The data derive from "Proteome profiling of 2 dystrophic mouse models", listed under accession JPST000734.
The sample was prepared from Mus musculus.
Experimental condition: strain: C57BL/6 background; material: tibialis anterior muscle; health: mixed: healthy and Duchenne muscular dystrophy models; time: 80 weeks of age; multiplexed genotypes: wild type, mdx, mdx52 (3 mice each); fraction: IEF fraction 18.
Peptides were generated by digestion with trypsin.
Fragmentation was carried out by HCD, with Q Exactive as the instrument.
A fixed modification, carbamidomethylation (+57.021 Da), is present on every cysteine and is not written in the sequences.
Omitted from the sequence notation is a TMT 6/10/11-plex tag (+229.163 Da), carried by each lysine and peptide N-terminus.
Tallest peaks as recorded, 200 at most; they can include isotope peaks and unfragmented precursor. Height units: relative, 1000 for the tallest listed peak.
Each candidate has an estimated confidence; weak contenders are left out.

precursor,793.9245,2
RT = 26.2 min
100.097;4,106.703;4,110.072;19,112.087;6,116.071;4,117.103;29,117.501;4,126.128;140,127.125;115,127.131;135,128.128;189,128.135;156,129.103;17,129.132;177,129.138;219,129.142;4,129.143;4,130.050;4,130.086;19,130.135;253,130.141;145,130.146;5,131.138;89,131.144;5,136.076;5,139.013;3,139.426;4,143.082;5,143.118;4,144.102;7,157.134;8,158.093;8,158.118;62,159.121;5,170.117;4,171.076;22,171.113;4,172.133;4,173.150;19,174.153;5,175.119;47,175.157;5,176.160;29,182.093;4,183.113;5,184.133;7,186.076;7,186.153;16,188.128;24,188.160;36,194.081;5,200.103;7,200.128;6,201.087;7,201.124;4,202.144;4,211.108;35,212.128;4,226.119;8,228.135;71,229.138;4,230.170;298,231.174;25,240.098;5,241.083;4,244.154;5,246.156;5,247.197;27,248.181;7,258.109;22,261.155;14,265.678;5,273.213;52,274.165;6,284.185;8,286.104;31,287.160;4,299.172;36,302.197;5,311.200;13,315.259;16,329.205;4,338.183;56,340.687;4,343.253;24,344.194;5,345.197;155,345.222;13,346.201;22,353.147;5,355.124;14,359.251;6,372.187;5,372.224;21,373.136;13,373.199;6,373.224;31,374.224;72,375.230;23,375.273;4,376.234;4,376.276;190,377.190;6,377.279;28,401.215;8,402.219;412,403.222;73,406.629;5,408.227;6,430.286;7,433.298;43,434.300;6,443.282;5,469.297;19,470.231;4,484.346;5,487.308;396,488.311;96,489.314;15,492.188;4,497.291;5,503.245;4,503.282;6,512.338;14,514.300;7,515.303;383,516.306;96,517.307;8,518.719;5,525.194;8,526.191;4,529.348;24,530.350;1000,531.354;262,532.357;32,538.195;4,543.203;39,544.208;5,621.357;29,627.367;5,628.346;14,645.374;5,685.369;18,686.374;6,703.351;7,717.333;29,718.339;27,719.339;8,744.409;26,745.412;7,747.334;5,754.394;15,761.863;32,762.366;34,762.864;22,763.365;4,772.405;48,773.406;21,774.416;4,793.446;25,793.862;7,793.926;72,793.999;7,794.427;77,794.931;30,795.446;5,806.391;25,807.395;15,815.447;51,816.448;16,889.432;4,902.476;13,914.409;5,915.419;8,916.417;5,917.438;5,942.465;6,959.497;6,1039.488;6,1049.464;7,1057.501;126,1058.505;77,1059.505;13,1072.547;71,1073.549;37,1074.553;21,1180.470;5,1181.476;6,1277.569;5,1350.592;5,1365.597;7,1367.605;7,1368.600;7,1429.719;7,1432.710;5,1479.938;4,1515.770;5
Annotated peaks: reporter at 126.128, reporter at 127.125, reporter at 127.131, reporter at 128.128, reporter at 128.135, reporter at 129.132, reporter at 129.138, reporter at 129.142, reporter at 129.143, reporter at 130.135, reporter at 130.141, reporter at 130.146, reporter at 131.138, reporter at 131.144, internal P[Oxidation]G-CO at 143.082, internal GI-CO at 143.118, internal P[Oxidation]G at 171.076, internal GI at 171.113, internal SP[Oxidation] at 201.087, cleaved tag at 230.170, cleaved tag M+1 at 231.174, internal P[Oxidation]GS-H2O at 240.098, internal P[Oxidation]GS at 258.109, internal P[Oxidation]GD at 286.104, b1 at 345.197, b1 M+1 at 346.201, y1-NH3 at 359.251, internal SP[Oxidation]GD at 373.136, a2 at 374.224, a2 M+1 at 375.230, a2 M+2 at 376.234, y1 at 376.276, y1 M+1 at 377.279, b2 at 402.219, b2 M+1 at 403.222, y6²⁺ at 408.227, y2 at 433.298, y2 M+1 at 434.300, a3 at 487.308, a3 M+1 at 488.311, a3 M+2 at 489.314, b3-H2O at 497.291, y3-H2O at 512.338, b3 at 515.303, b3 M+1 at 516.306, b3 M+2 at 517.307, y3 at 530.350, y3 M+1 at 531.354, y3 M+2 at 532.357, internal P[Oxidation]GSP[Oxidation]GD at 543.203, internal P[Oxidation]GSP[Oxidation]GD M+1 at 544.208, y4-H2O at 627.367, b4 at 628.346, y4 at 645.374, b5 at 685.369, b5 M+1 at 686.374, a6 at 744.409, a6 M+1 at 745.412, b6-H2O at 754.394, b6 at 772.405, b6 M+1 at 773.406, b6 M+2 at 774.416, precursor²⁺ at 793.926, precursor²⁺ M+1 at 794.427, precursor²⁺ M+2 at 794.931, y6 at 815.447, y6 M+1 at 816.448, y7 at 902.476, b8 at 942.465, y8 at 959.497, b9-H2O at 1039.488, b9 at 1057.501, b9 M+1 at 1058.505, b9 M+2 at 1059.505, y9 at 1072.547, y9 M+1 at 1073.549, y9 M+2 at 1074.553
Ranked matches:
  DGIP[Oxidation]GSP[Oxidation]GDPGK (prob. 75%)
Observed mass: 1585.834 Da